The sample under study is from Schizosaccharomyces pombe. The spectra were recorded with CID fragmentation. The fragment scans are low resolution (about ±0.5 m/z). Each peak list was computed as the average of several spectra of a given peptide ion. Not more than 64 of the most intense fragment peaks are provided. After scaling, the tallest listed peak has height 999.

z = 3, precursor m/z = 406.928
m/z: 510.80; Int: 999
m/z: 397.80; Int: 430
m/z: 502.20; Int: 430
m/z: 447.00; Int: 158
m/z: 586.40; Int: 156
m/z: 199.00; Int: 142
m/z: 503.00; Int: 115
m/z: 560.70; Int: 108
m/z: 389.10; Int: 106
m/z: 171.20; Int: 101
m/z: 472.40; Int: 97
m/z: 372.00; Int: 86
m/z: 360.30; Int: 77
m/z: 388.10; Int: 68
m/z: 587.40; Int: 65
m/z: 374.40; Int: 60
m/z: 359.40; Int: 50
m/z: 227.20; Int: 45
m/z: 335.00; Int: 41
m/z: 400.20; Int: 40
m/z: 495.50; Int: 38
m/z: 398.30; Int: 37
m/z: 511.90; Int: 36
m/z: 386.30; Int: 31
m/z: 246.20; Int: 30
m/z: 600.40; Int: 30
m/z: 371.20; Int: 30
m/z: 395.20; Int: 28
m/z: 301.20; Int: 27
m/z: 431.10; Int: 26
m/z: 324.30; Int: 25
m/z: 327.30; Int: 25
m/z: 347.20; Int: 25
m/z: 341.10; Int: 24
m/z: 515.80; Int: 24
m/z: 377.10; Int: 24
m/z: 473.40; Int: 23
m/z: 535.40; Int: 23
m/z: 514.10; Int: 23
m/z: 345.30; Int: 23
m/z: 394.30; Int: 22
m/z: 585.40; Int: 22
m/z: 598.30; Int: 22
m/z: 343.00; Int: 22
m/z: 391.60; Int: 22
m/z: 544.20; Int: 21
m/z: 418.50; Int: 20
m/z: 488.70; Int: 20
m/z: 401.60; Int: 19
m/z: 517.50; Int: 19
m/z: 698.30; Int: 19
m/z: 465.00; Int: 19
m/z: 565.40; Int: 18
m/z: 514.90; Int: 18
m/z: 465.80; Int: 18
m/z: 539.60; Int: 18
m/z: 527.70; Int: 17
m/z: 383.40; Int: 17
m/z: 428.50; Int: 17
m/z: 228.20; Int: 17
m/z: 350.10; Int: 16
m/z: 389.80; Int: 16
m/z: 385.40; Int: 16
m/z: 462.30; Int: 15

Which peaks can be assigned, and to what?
{"246.20": "y2", "359.40": "y3", "472.40": "y4", "585.40": "y5", "418.50": "y7(2+)", "447.00": "y8(2+)", "510.80": "y9(2+)", "560.70": "y10(2+)", "199.00": "b2", "327.30": "b3", "171.20": "a2", "473.40": "y4 13C"}

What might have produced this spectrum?
VVQGHLILLAR, probability 99%

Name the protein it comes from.
Type 2A phosphatase activator tip41 (tip41, Q9USK5), residues 166 to 176.

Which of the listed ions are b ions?
b2 and b3.

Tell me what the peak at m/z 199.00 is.
Peak m/z 199.00 -> b2: the first 2 residues (VV), charge 1+.